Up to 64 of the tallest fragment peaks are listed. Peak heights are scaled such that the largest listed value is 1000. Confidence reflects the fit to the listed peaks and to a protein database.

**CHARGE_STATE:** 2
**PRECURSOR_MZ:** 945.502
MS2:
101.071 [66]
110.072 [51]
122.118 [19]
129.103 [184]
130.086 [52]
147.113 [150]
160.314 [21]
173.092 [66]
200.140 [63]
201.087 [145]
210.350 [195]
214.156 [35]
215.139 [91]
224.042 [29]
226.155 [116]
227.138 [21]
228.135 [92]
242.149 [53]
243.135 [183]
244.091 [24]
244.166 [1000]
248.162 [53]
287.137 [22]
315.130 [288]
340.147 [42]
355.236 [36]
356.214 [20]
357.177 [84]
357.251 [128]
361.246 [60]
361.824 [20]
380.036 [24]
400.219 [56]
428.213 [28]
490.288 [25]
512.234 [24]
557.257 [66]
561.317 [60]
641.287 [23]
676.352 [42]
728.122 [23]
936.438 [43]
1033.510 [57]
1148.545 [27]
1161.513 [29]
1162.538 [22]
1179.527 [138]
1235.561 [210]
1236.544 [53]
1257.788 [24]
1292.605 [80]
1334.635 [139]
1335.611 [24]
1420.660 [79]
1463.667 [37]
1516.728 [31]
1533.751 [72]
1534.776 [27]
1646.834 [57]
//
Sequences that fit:
* ELLEEHNAQDIQIIPK, probability 0.99
PTMs: none
Matched intensity: 65%
Backbone bonds with an ion: 9 of 15
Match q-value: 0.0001
Peak labels: 101.071 is Imm-Q | 110.072 is Imm-H | 129.103 is y1-H2O | 130.086 is y1-NH3 | 147.113 is y1 | 214.156 is int. IQ-CO | 215.139 is a2 | 226.155 is y2-H2O | 227.138 is y2-NH3 | 242.149 is int. IQ | 243.135 is b2 | 244.091 is int. QD | 244.166 is y2 | 315.130 is int. AQD | 356.214 is b3 | 357.177 is int. QDI | 357.251 is y3 | 428.213 is int. AQDI | 561.317 is y10-H2O^2+ | 936.438 is b8 | 1161.513 is b10-H2O | 1179.527 is b10 | 1292.605 is b11 | 1420.660 is b12 | 1516.728 is b13-NH3 | 1533.751 is b13 | 1534.776 is y13 | 1646.834 is b14

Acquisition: In terms of species, the sample is from Bacillus subtilis subsp. subtilis str. 168. Conditions of this sample: strain: 168. The peptides come from proteins digested with trypsin. Data were collected on Q Exactive.